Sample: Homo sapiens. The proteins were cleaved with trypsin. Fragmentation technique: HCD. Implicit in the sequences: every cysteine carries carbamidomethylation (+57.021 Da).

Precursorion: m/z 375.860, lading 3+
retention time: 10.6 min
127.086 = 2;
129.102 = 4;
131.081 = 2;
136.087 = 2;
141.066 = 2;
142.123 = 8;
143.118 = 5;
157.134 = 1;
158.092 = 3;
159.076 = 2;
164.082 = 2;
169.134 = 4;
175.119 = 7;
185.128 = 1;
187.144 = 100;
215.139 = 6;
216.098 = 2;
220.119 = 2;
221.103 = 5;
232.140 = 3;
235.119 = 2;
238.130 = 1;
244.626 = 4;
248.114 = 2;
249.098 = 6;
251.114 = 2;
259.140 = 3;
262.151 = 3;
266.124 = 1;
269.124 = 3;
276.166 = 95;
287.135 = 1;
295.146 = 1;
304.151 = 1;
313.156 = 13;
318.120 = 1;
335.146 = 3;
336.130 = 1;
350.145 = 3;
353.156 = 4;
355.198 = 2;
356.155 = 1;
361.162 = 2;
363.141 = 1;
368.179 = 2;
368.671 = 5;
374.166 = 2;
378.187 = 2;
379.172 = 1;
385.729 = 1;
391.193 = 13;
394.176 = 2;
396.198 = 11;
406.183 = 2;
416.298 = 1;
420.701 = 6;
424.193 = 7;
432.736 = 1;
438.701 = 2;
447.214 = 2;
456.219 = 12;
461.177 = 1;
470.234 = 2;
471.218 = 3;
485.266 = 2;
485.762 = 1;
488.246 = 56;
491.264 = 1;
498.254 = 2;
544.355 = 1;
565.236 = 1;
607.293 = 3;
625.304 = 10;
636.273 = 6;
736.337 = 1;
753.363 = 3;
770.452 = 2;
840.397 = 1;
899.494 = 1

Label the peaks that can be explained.
187.144 -> a(2), 276.166 -> y(2), 488.246 -> y(4), 391.193 -> y(3), 313.156 -> y(5)^2, 456.219 -> y(8)^2, 625.304 -> y(5), 175.119 -> y(1), 424.193 -> internal-ASQH, 215.139 -> b(2), 420.701 -> y(7)^2, 368.671 -> y(6)-17^2, 353.156 -> internal-SQH, 244.626 -> y(4)^2, 753.363 -> y(6), 259.140 -> y(2)-17, 335.146 -> internal-SQH-18, 350.145 -> internal-HPN[+0.9840], 471.218 -> y(4)-17, 158.092 -> y(1)-17, 269.124 -> internal-ASQ-18, 607.293 -> y(5)-18, 131.081 -> internal-AS-28, 470.234 -> y(4)-18, 216.098 -> internal-SQ, 235.119 -> internal-HP, 374.166 -> y(3)-17, 447.214 -> y(8)-18^2, 159.076 -> internal-AS, 368.179 -> y(6)-18^2, 355.198 -> b(4)-18, 141.066 -> internal-AS-18, 266.124 -> internal-QH, 238.130 -> internal-QH-28, 736.337 -> y(6)-17, 304.151 -> y(5)-18^2, 840.397 -> y(7), 157.134 -> internal-IA-28, 185.128 -> internal-IA, 287.135 -> internal-ASQ

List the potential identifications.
{"TIASQHPN[+0.9840]TR": "very high, 99%"}

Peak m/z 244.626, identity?
m/z 244.626 is due to y(4)^2, that is, the last 4 residues (PNTR), charge 2+.

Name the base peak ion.
The peak at m/z 187.144 is the ion a(2), which here means the first 2 residues (TI), charge 1+, minus CO.